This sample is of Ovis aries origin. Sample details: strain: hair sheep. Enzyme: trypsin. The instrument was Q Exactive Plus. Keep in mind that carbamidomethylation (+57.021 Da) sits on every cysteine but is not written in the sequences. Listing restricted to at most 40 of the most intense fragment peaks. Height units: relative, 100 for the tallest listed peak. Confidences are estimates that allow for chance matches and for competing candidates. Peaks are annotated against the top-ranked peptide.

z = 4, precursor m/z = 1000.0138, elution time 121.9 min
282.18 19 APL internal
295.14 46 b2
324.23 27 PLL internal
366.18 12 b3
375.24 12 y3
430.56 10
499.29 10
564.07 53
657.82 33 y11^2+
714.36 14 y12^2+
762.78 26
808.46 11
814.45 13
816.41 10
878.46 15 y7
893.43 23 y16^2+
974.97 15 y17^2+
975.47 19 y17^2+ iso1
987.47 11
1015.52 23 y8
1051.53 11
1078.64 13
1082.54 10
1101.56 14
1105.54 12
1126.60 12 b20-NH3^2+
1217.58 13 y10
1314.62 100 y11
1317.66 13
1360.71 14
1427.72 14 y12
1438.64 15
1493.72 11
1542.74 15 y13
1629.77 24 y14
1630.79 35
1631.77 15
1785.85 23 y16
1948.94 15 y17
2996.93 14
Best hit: FFAPLLPVGFEDKDVLFIYGVSDLPSDHQMMLTVR, 90%
Formula: C187H282N42O51S2 | Calculated monoisotopic mass: 3996.0206 Da | Share of listed intensity explained: 60% | Bonds covered: 12 of 34